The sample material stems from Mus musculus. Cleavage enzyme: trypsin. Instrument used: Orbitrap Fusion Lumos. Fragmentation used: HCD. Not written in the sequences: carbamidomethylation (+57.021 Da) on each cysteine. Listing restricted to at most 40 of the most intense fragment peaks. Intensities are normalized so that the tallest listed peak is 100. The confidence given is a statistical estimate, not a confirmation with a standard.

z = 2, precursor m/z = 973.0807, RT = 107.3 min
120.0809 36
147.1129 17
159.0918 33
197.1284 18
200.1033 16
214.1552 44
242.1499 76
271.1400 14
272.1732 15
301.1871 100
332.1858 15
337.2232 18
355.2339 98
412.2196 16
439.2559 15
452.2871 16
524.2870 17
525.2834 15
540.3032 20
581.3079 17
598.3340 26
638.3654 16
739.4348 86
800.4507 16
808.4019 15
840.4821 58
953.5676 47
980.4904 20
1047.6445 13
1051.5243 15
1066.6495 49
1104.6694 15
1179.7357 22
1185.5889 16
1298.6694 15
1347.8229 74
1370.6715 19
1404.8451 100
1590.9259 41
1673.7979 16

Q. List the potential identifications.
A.
1) QLLWGPALLITPVLEPGK (high)

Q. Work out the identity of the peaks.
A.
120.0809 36 n/a
147.1129 17 y1
159.0918 33 imm. W
197.1284 18 int PV
200.1033 16 n/a
214.1552 44 a2
242.1499 76 b2
271.1400 14 n/a
272.1732 15 n/a
301.1871 100 y3
332.1858 15 n/a
337.2232 18 b3-H2O
355.2339 98 b3
412.2196 16 y4-H2O
439.2559 15 int PVLE
452.2871 16 n/a
524.2870 17 b4-NH3
525.2834 15 n/a
540.3032 20 n/a
581.3079 17 b5-NH3
598.3340 26 b5
638.3654 16 n/a
739.4348 86 y7
800.4507 16 n/a
808.4019 15 n/a
840.4821 58 y8
953.5676 47 y9
980.4904 20 n/a
1047.6445 13 n/a
1051.5243 15 n/a
1066.6495 49 y10
1104.6694 15 n/a
1179.7357 22 y11
1185.5889 16 n/a
1298.6694 15 n/a
1347.8229 74 y13
1370.6715 19 n/a
1404.8451 100 y14
1590.9259 41 y15
1673.7979 16 n/a